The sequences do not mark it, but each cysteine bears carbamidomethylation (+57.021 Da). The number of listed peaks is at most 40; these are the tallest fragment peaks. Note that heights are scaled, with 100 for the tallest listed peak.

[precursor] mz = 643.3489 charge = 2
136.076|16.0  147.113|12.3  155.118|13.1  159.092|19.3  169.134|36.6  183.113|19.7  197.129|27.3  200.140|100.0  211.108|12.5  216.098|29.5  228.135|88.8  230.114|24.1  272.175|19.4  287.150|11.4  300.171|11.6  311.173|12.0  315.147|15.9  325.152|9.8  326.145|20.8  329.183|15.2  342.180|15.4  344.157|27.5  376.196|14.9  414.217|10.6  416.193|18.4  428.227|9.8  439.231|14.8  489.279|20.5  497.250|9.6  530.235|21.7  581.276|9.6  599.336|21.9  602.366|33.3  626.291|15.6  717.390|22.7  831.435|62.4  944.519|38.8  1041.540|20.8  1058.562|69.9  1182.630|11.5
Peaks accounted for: 376.196 y3+; 489.279 y4+; 602.366 y5+; 717.390 y6+; 831.435 y7+; 944.519 y8+; 1058.562 y9+; 228.135 b2+; 342.180 b3+; 1041.540 y9-NH3+; 211.108 b2-NH3+; 325.152 b3-NH3+; 200.140 a2+
Hits:
- NLNLNDILNSR	0.70
- NLNLNDIINSR	0.30

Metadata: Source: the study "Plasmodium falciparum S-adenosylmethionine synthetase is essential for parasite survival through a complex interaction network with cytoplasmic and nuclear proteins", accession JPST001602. Experimental condition: organism: Plasmodium falciparum; strain: NF54; extract: streptavidin pull-down of biotinylated proteins; method: nanoLC-MS/MS Orbitrap Exploris 480 DDA positive mode. Protease for the digest: trypsin. Fragment ions were generated by HCD.